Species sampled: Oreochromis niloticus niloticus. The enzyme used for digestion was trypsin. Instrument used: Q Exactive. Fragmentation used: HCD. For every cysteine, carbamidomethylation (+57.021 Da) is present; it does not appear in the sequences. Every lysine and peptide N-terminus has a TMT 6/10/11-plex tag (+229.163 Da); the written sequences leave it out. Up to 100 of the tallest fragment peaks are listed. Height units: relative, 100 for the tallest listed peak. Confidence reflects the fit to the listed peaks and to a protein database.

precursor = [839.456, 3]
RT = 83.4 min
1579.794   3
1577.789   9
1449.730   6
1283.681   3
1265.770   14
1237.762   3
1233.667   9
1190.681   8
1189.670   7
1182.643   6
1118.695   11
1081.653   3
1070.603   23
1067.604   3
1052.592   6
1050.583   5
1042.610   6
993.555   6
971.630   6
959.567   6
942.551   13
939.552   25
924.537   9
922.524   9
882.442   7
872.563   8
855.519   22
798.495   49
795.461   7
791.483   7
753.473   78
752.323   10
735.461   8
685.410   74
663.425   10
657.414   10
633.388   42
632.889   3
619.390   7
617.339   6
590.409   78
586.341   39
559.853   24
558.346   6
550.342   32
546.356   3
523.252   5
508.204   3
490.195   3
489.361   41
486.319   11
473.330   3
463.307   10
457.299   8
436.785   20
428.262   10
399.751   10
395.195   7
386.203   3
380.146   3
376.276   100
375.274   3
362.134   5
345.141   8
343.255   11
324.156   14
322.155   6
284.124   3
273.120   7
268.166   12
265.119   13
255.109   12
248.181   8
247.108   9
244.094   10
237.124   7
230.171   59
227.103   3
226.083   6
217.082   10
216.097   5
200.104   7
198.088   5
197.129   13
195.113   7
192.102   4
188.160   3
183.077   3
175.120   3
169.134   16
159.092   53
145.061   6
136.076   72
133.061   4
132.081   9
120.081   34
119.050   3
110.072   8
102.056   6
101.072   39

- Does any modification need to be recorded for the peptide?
  No modifications to list.

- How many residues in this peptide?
  Length: 17 residues.

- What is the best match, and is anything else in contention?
  LNEVIGSQYTDQWYTLK
Confidence in the match: 0.99

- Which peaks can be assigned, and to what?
  101.072 imm(Q), 102.056 imm(E), 136.076 imm(Y), 145.061 internal GS, 159.092 imm(W), 198.088 internal SQ-18, 216.097 internal SQ, 217.082 internal TD, 226.083 internal NE-18, 230.171 intact tag, 237.124 internal YT-28, 244.094 internal NE, 247.108 internal YT-18, 255.109 internal GSQ-18, 265.119 internal YT, 273.120 internal GSQ, 343.255 b1, 345.141 internal TDQ, 362.134 internal YTD-18, 376.276 y1, 380.146 internal YTD, 386.203 internal IGSQ, 457.299 b2, 489.361 y2, 508.204 internal QYTD, 558.346 a3, 586.341 b3, 590.409 y3, 657.414 a4, 685.410 b4, 735.461 y4-18, 753.473 y4, 798.495 b5, 855.519 b6, 922.524 y5-17, 924.537 b7-18, 939.552 y5, 942.551 b7, 1042.610 a8, 1050.583 y6-17, 1052.592 b8-18, 1067.604 y6, 1070.603 b8, 1182.643 y7, 1233.667 b9, 1283.681 y8

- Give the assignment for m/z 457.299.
  m/z 457.299: b2, the first 2 residues (LN), charge 1+.

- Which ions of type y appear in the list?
  y1, y2, y3, y4, y5, y6, y7 and y8.